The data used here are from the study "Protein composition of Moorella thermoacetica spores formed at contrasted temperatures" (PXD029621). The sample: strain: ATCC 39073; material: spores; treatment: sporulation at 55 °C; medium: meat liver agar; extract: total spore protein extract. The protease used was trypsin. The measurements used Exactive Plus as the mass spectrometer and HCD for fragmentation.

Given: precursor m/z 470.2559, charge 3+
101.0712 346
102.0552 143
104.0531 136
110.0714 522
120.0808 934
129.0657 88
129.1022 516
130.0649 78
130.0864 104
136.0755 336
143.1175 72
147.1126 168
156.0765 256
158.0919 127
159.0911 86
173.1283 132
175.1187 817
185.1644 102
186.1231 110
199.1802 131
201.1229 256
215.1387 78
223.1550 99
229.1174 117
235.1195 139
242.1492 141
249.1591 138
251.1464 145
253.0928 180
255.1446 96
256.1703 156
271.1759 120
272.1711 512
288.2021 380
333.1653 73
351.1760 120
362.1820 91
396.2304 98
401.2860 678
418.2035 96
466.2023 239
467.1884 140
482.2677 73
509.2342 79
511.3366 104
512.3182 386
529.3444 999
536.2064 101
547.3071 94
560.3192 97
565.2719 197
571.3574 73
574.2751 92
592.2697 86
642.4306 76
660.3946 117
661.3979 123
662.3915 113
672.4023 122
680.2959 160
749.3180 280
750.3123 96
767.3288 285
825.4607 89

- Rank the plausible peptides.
  NVHDVDSLQLIR
Estimated confidence: 0.99
Not ruled out: -

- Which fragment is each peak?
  {"175.1187": "y1", "288.2021": "y2", "401.2860": "y3", "529.3444": "y4", "642.4306": "y5", "351.1760": "b3", "466.2023": "b4", "565.2719": "b5", "680.2959": "b6", "767.3288": "b7", "158.0919": "y1-NH3", "271.1759": "y2-NH3", "511.3366": "y4-H2O", "512.3182": "y4-NH3", "333.1653": "b3-H2O", "749.3180": "b7-H2O", "186.1231": "a2", "173.1283": "int(SL-CO)", "201.1229": "int(SL)", "242.1492": "int(LQ)", "253.0928": "int(HD)", "467.1884": "int(HDVD)", "101.0712": "imm. Q", "110.0714": "imm. H"}

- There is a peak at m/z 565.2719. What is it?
  The ion b5 accounts for m/z 565.2719: the first 5 residues (NVHDV), charge 1+.

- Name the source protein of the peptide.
  Methylenetetrahydrofolate reductase (Moth_1191, Q2RJ84), residues 121 to 132; the same sequence is also encoded elsewhere (other genes: 1).

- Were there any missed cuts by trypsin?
  Zero missed sites.

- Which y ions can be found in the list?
  y1, y2, y3, y4 and y5.